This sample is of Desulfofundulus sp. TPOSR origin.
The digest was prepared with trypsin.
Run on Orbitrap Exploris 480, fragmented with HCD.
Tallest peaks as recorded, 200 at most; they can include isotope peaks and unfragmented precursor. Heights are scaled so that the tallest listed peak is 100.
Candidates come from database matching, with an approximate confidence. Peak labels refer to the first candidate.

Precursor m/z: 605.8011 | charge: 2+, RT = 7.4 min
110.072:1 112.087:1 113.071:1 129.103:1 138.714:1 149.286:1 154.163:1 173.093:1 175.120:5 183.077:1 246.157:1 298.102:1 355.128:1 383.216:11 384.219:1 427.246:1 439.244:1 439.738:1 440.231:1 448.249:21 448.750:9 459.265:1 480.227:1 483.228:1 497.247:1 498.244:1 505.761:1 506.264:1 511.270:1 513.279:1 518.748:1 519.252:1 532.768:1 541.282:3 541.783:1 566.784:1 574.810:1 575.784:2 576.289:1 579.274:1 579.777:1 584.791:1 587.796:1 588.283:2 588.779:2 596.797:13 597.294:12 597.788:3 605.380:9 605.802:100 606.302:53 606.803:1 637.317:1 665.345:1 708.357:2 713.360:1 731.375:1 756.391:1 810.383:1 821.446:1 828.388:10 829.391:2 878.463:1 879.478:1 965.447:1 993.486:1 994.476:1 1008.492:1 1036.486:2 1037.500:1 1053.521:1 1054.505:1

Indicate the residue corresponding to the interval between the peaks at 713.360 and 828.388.
It works out to 115.028, which fits aspartate (D) (residue mass 115.027).

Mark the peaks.
605.802 (prec 2+) | 606.302 (prec 2+ isotope) | 448.249 (y(8) 2+) | 596.797 (prec-H2O 2+) | 597.294 (prec-H2O 2+ isotope) | 383.216 (y(3)) | 828.388 (b(8)) | 448.750 (y(8) 2+ isotope) | 175.120 (y(1)) | 541.282 (y(10) 2+) | 829.391 (b(8) isotope) | 1036.486 (b(10)) | 708.357 (y(6)-NH3) | 606.803 (prec 2+ 2nd isotope) | 384.219 (y(3) isotope) | 541.783 (y(10) 2+ isotope) | 498.244 (y(4)) | 439.738 (y(8)-NH3 2+) | 1008.492 (a(10)) | 878.463 (y(8)-NH3) | 505.761 (y(9) 2+) | 497.247 (y(9)-NH3 2+) | 439.244 (y(8)-H2O 2+) | 993.486 (y(9)-NH3) | 173.093 (a(2)) | 810.383 (b(8)-H2O) | 532.768 (y(10)-NH3 2+) | 355.128 (b(4)-H2O) | 965.447 (b(9)) | 518.748 (b(10) 2+) | 183.077 (b(2)-H2O) | 483.228 (b(9) 2+) | 637.317 (y(5)-NH3) | 713.360 (b(7)) | 246.157 (y(2)) | 506.264 (y(9) 2+ isotope) | 298.102 (b(3)-H2O) | 519.252 (b(10) 2+ isotope) | 110.072 (imm H) | 821.446 (y(7)-NH3) | 112.087 (imm R-NH3)

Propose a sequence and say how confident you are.
EADGLARDHAR (high)

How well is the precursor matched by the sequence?
From the calculated m/z, 605.7998, an error of +2.1 ppm follows.